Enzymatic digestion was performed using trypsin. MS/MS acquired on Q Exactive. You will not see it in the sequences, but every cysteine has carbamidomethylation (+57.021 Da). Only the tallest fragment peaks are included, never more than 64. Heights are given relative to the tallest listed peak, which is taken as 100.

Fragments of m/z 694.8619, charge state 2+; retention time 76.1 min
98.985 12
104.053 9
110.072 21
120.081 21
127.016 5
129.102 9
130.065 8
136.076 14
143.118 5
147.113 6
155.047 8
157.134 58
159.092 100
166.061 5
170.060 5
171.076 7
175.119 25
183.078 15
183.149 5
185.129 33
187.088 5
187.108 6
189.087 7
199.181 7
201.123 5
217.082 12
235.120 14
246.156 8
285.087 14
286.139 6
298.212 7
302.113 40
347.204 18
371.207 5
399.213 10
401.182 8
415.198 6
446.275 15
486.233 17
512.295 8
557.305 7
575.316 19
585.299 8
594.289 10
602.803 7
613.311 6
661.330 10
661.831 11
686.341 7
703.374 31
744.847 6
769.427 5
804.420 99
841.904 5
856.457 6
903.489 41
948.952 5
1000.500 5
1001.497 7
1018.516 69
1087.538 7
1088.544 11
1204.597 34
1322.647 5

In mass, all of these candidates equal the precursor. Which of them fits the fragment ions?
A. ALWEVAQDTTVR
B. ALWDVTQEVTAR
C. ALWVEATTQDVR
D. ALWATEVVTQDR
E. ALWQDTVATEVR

Pick B, ALWDVTQEVTAR. Matching b and y ions: 6 for A, 15 for B, 7 for C, 6 for D and 7 for E.

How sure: confident, 99%
Fragment annotation: 159.09 [imm(W)] | 804.42 [y7] | 1018.52 [y9] | 157.13 [a2] | 903.49 [y8] | 302.11 [int(WD)] | 1204.60 [y10] | 185.13 [b2] | 703.37 [y6] | 175.12 [y1] | 575.32 [y5] | 347.20 [y3] | 486.23 [b4] | 446.28 [y4] | 594.29 [y10-NH3²⁺] | 246.16 [y2] | 585.30 [b5] | 401.18 [int(WDV)] | 602.80 [y10²⁺] | 1001.50 [y9-NH3] | 557.31 [y5-H2O] | 415.20 [int(LWD)] | 371.21 [b3] | 201.12 [int(VT)] | 1000.50 [y9-H2O]